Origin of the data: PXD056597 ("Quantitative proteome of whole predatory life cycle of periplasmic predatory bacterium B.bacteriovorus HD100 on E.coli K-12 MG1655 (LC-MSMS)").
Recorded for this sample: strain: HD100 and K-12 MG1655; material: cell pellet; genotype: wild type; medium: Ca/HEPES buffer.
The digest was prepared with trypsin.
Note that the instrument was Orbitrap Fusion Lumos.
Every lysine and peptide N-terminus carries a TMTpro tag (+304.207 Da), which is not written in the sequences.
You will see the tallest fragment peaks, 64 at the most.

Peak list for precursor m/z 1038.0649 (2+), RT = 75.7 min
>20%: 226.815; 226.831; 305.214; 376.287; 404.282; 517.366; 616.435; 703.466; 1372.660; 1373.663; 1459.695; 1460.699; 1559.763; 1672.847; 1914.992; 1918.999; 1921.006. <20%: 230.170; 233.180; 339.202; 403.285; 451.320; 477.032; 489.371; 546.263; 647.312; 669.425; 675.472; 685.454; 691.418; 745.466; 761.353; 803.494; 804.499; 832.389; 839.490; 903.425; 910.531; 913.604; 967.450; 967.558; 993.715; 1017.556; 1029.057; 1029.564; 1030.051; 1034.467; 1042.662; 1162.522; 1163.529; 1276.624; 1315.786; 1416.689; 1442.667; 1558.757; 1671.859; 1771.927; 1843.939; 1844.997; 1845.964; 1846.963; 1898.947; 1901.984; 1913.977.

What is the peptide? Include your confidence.
VIVSPLQMAANTGGQER
Estimated confidence: 99%
Could also be: nothing close

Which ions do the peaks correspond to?
305.21 -> whole tag, 339.20 -> int(PLQ), 376.29 -> a1, 404.28 -> b1, 489.37 -> a2, 517.37 -> b2, 546.26 -> y5, 616.44 -> b3, 647.31 -> y6, 675.47 -> a4, 685.45 -> b4-H2O, 703.47 -> b4, 761.35 -> y7, 832.39 -> y8, 903.43 -> y9, 913.60 -> b6, 1029.06 -> precursor-H2O^2, 1034.47 -> y10, 1162.52 -> y11, 1163.53 -> y11 iso1, 1372.66 -> y13, 1373.66 -> y13 iso1, 1442.67 -> y14-NH3, 1459.70 -> y14, 1558.76 -> y15, 1671.86 -> y16

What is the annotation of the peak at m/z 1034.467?
The peak at m/z 1034.467 comes from y10, that is, the last 10 residues (MAANTGGQER), charge 1+.